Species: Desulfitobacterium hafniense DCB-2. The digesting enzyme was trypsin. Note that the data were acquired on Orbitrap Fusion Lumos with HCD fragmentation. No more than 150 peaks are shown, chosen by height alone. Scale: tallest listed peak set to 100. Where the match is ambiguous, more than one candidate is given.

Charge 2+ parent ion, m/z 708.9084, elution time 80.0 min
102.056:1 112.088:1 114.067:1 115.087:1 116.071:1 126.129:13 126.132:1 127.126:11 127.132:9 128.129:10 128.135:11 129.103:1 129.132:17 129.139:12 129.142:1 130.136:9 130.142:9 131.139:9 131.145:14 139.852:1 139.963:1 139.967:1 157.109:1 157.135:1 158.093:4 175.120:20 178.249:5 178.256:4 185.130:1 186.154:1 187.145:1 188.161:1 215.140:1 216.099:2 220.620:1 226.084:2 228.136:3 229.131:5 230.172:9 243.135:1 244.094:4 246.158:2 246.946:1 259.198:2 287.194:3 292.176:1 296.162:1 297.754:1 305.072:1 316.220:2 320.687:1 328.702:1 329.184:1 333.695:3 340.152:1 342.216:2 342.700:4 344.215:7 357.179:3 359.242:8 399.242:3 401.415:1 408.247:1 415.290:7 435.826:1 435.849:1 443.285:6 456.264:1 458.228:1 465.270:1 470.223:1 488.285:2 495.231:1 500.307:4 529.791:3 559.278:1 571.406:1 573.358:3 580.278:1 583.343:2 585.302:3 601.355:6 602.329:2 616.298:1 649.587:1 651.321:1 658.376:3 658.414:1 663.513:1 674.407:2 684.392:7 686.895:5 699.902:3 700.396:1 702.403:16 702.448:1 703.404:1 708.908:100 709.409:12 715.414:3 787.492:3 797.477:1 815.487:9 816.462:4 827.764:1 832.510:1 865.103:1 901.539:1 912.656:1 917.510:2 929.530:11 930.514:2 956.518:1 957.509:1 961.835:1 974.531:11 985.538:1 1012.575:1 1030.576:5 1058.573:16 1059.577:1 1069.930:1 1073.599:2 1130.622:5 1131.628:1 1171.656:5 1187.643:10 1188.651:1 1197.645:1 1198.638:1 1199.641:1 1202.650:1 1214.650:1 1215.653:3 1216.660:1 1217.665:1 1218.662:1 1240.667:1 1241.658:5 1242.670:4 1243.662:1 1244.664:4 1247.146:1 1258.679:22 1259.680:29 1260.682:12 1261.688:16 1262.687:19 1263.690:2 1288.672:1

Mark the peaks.
102.056: imm(E); 112.088: imm(R-NH3); 126.129: reporter; 126.132: reporter; 127.126: reporter; 127.132: reporter; 128.129: reporter; 128.135: reporter; 129.132: reporter; 129.139: reporter; 129.142: reporter; 130.136: reporter; 130.142: reporter; 131.139: reporter; 131.145: reporter; 157.109: y1-H2O+; 157.135: int(LA-CO); 158.093: y1-NH3+; 175.120: y1+; 185.130: int(LA); 187.145: int(TL-CO); 215.140: int(TL); 216.099: int(NE-CO); 226.084: int(NE-H2O); 228.136: int(LN); 229.131: y2-NH3+; 230.172: cleaved tag; 243.135: int(EL); 244.094: int(NE); 246.158: y2+; 259.198: a1+; 287.194: b1+; 316.220: a2+; 329.184: int(TLN); 342.216: y3-NH3+; 344.215: b2+; 357.179: int(LNE); 359.242: y3+; 415.290: a3+; 443.285: b3+; 458.228: int(TLNE); 488.285: y4+; 500.307: b4+; 573.358: a5+; 583.343: b5-H2O+; 585.302: y5-NH3+; 601.355: b5+; 602.329: y5+; 674.407: a6+; 684.392: b6-H2O+; 699.902: precursor-H2O++; 702.403: b6+; 703.404: b6+ iso1; 708.908: precursor++; 709.409: precursor++ iso1; 715.414: y6+; 787.492: a7+; 797.477: b7-H2O+; 815.487: b7+; 816.462: y7+; 901.539: a8+; 917.510: y8+; 929.530: b8+; 956.518: y9-H2O+; 957.509: y9-NH3+; 974.531: y9+; 1030.576: a9+; 1058.573: b9+; 1059.577: b9+ iso1; 1073.599: y10+; 1130.622: y11+; 1131.628: y11+ iso1; 1171.656: b10+

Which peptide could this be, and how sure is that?
  (tmt)-GGVGTTLNELAR - 99%

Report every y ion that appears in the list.
y1, y2, y3, y4, y5, y6, y7, y8, y9, y10 and y11.

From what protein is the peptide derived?
Hydrogenase expression/formation protein HypE (Dhaf_3633, B8FQW3), residues 217 to 228.